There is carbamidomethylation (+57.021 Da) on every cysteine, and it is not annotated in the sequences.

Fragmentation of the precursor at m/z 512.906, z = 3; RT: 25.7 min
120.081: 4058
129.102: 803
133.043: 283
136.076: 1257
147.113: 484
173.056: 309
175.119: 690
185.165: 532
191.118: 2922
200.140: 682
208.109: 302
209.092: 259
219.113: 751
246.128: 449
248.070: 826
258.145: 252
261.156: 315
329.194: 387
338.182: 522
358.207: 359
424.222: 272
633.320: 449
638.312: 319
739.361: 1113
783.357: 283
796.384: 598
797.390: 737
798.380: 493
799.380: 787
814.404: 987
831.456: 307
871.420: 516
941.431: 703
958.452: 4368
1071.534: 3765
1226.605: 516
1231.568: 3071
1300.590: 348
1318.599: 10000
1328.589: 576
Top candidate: no reliable match

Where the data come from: Biological source: Homo sapiens. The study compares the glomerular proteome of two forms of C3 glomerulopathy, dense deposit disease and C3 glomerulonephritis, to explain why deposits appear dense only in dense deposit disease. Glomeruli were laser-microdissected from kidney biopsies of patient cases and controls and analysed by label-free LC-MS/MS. Sample details: material: laser-microdissected glomeruli (FFPE kidney biopsy). Proteolysis was carried out with trypsin.